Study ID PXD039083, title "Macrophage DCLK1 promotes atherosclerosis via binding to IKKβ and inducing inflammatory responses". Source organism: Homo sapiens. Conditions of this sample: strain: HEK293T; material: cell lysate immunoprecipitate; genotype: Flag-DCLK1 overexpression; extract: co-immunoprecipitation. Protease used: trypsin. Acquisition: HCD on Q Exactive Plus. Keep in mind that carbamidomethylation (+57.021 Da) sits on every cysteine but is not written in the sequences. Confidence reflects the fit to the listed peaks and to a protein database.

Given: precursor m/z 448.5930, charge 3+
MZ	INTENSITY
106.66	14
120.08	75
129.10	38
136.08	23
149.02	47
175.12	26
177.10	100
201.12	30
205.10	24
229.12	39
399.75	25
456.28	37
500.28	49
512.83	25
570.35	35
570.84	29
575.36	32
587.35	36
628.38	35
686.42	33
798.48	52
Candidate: GFDILGIKPVQ(+0.98)R 0.95
Mods: deamidation on Q11
Chemical formula: C62H102N16O17
Monoisotopic mass: 1342.7609 Da
Precursor mass error: -2.8 ppm
Source protein: Arginine--tRNA ligase, cytoplasmic (RARS1, P54136)
Organism: Homo sapiens
Fragment annotation: {"y1": 175.12, "y4": 500.28, "y5": 628.38, "y7": 798.48, "y7++": 399.75, "y8++": 456.28, "y9++": 512.83, "y10++": 570.35, "b2": 205.10, "a2": 177.10, "internal DI-CO": 201.12, "internal DI": 229.12, "imm F": 120.08}